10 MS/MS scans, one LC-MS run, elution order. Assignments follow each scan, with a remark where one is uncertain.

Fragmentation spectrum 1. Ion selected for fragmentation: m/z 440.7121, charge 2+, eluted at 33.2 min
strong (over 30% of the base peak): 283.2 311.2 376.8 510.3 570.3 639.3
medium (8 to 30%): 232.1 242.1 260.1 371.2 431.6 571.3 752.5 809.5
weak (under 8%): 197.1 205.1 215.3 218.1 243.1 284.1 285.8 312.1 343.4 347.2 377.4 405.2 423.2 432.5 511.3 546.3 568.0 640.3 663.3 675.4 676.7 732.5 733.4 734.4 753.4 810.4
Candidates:
#1 FGEDNGLK picked at isotope +1 (0.85)
Formula: C38H58N10O14
Bond coverage: 3 of 7
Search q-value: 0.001
Matched peaks:
* 260.1 = y(2)
* 675.4 = y(6)
* 732.5 = y(7)
* 205.1 = b(2)
* 242.1 = y(2)-18

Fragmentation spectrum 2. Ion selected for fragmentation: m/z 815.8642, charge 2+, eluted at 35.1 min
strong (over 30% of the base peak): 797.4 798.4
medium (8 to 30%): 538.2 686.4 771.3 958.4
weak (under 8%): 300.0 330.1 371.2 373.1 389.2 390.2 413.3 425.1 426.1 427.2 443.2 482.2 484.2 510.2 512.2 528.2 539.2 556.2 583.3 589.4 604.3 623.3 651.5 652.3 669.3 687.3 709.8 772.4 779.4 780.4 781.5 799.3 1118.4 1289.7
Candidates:
#1 LVEGNC[Carbamidomethyl]PDC[Carbamidomethyl]GGPVEK (0.75)
Matched peaks:
* 958.4 = y(9)
* 1118.4 = y(10)
* 1289.7 = y(12)
* 709.8 = y(13)^2
* 512.2 = y(5)-17
* 371.2 = a(4)

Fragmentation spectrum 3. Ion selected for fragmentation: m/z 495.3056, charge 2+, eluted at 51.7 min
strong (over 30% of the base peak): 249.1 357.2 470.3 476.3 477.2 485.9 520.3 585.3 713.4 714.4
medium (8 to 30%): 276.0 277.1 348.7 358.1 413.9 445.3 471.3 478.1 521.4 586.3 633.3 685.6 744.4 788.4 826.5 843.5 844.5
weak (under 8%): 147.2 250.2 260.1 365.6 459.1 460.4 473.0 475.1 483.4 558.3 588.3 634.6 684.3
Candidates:
#1 YLKDIPIK (0.99)
Formula: C48H80N10O12
Bond coverage: 7 of 7
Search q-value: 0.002
Matched peaks:
* 147.2 = y(1)
* 357.2 = y(3)
* 470.3 = y(4)
* 585.3 = y(5)
* 713.4 = y(6)
* 826.5 = y(7)
* 413.9 = y(7)^2
* 277.1 = b(2)
* 520.3 = b(4)
* 633.3 = b(5)
* 365.6 = b(6)^2
* 843.5 = b(7)
* 249.1 = a(2)
* 485.9 = parent-18^2
* 358.1 = y(3)+i
* 471.3 = y(4)+i
* 521.4 = b(4)+i
* 586.3 = y(5)+i
* 714.4 = y(6)+i
* 844.5 = b(7)+i

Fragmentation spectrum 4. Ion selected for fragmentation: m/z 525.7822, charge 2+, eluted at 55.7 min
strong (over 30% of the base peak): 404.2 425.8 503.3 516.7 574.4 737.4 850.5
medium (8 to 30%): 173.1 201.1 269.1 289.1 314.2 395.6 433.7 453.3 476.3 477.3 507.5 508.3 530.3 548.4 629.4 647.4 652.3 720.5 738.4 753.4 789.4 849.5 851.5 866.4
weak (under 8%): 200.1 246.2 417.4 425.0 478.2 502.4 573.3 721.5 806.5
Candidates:
#1 SIIYAVN[Deamidated]NR (0.80)
#2 SIIYAVNN[Deamidated]R (0.20)
The fragments leave the site open.
Matched peaks for the leading candidate:
* 289.1 = y(2)
* 404.2 = y(3)
* 503.3 = y(4)
* 574.4 = y(5)
* 737.4 = y(6)
* 850.5 = y(7)
* 425.8 = y(7)^2
* 201.1 = b(2)
* 314.2 = b(3)
* 477.3 = b(4)
* 548.4 = b(5)
* 647.4 = b(6)
* 530.3 = b(5)-18
* 629.4 = b(6)-18
* 173.1 = a(2)
* 516.7 = parent-18^2
* 478.2 = b(4)+i
* 738.4 = y(6)+i
* 851.5 = y(7)+i

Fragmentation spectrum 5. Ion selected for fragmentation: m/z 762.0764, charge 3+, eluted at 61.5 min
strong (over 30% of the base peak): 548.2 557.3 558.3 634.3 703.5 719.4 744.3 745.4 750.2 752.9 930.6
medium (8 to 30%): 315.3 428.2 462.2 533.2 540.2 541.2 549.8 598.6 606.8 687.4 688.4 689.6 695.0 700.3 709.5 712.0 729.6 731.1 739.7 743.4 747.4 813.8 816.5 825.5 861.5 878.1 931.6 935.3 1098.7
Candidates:
#1 VSTEDKIVSINPANKN[Deamidated]EVIGR (0.40)
#2 VSTEDKIVSINPAN[Deamidated]KNEVIGR (0.10)
The fragments leave the site open.
Matched peaks for the leading candidate:
* 816.5 = y(7)
* 930.6 = y(8)
* 1098.7 = y(10)
* 549.8 = y(10)^2
* 606.8 = y(11)^2
* 700.3 = y(19)^3
* 533.2 = b(15)^3
* 931.6 = y(8)+i

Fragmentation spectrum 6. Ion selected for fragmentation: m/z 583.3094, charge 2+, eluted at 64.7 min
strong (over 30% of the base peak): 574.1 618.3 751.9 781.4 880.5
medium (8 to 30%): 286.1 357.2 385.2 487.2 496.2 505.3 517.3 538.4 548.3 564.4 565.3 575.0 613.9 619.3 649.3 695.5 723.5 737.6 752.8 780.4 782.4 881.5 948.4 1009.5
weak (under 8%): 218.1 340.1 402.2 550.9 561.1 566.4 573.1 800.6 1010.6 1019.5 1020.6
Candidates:
#1 GVEVYTN[Deamidated]ALAK (0.98)
Formula: C52H84N12O18
Bond coverage: 8 of 10
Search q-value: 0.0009
Matched peaks:
* 218.1 = y(2)
* 402.2 = y(4)
* 517.3 = y(5)
* 618.3 = y(6)
* 781.4 = y(7)
* 880.5 = y(8)
* 1009.5 = y(9)
* 505.3 = y(9)^2
* 286.1 = b(3)
* 385.2 = b(4)
* 548.3 = b(5)
* 649.3 = b(6)
* 948.4 = b(9)
* 1019.5 = b(10)
* 357.2 = a(4)
* 574.1 = parent-18^2
* 619.3 = y(6)+i
* 782.4 = y(7)+i
* 881.5 = y(8)+i
* 1010.6 = y(9)+i

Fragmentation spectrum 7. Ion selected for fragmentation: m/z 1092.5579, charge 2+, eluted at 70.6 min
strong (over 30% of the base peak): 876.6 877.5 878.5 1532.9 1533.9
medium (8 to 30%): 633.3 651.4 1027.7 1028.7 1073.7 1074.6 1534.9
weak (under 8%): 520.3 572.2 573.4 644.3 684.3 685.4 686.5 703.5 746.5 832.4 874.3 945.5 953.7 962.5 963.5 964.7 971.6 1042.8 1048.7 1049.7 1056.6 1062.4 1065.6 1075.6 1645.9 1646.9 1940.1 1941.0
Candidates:
#1 LEGHTIPTSEQEAGSAIAFPK picked at isotope +1 (0.90)
Formula: C96H151N25O33
Bond coverage: 5 of 20
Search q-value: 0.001
Matched peaks:
* 1532.9 = y(15)
* 1645.9 = y(16)
* 874.3 = y(17)^2
* 651.4 = b(6)
* 1065.6 = b(10)
* 1940.1 = b(19)
* 520.3 = b(5)-18
* 633.3 = b(6)-18
* 1533.9 = y(15)+i
* 1646.9 = y(16)+i

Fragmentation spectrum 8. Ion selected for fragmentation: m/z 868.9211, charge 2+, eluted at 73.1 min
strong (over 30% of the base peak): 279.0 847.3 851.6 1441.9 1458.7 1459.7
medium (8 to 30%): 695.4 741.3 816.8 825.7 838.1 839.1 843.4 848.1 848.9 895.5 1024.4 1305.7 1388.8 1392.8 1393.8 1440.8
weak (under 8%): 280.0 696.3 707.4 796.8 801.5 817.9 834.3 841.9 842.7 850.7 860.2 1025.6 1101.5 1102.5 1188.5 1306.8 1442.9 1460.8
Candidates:
#1 GTSVSPALETSASQAAPY (0.90)
Formula: C74H117N19O29
Bond coverage: 8 of 17
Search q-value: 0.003
Matched peaks:
* 279.0 = y(2)
* 707.4 = y(7)
* 895.5 = y(9)
* 1024.4 = y(10)
* 1305.7 = y(13)
* 1392.8 = y(14)
* 1101.5 = b(12)
* 1188.5 = b(13)
* 1458.7 = b(16)
* 695.4 = b(8)-18
* 1440.8 = b(16)-18
* 860.2 = parent-18^2
* 1025.6 = y(10)+i
* 1306.8 = y(13)+i

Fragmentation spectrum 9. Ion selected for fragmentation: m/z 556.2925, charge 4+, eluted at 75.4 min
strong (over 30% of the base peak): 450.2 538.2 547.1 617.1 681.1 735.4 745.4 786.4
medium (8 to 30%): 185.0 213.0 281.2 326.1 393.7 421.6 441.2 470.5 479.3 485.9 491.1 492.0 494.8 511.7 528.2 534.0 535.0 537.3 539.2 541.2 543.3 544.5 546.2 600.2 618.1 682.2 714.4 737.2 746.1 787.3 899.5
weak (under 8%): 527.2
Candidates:
#1 QKLETMEQFQQVIEQGKR picked at isotope +2 (0.99)
Formula: C95H158N28O31S
Bond coverage: 7 of 17
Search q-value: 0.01
Matched peaks:
* 479.3 = y(8)^2
* 543.3 = y(9)^2
* 617.1 = y(10)^2
* 681.1 = y(11)^2
* 745.4 = y(12)^2
* 541.2 = y(13)^3
* 494.8 = b(8)^2
* 746.1 = b(12)^2
* 714.4 = b(6)-17
* 600.2 = b(5) or y(5)-17

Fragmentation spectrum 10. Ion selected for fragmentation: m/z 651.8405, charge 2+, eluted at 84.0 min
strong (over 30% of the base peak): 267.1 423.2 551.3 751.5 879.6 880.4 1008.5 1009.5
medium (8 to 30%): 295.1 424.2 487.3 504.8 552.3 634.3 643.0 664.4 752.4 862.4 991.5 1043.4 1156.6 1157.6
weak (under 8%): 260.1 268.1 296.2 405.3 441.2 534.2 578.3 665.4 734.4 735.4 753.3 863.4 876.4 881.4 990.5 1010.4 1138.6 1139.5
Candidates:
#1 FFEQSLQYLK (0.99)
Formula: C63H91N13O17
Bond coverage: 9 of 9
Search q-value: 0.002
Matched peaks:
* 260.1 = y(2)
* 423.2 = y(3)
* 551.3 = y(4)
* 664.4 = y(5)
* 751.5 = y(6)
* 879.6 = y(7)
* 1008.5 = y(8)
* 504.8 = y(8)^2
* 578.3 = y(9)^2
* 295.1 = b(2)
* 424.2 = b(3)
* 552.3 = b(4)
* 1043.4 = b(8)
* 1156.6 = b(9)
* 405.3 = y(3)-18
* 990.5 = y(8)-18
* 991.5 = y(8)-17
* 534.2 = b(4)-18
* 735.4 = b(6)-17
* 862.4 = b(7)-18
* 267.1 = a(2)
* 643.0 = parent-18^2
* 665.4 = y(5)+i
* 1009.5 = y(8)+i
* 1157.6 = b(9)+i

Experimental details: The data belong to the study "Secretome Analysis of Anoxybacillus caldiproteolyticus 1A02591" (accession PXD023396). The sample derives from Thermaerobacillus caldiproteolyticus. Secreted proteases of a thermophilic deep-sea hydrothermal vent bacterium were surveyed to understand its role in organic nitrogen degradation. The strain was grown in casein medium and the culture supernatant proteome was analysed in a single run. The peptides come from proteins digested with trypsin. Spectra from LTQ Orbitrap Elite, fragmentation method CID. Fragment tolerance: 0.5 m/z.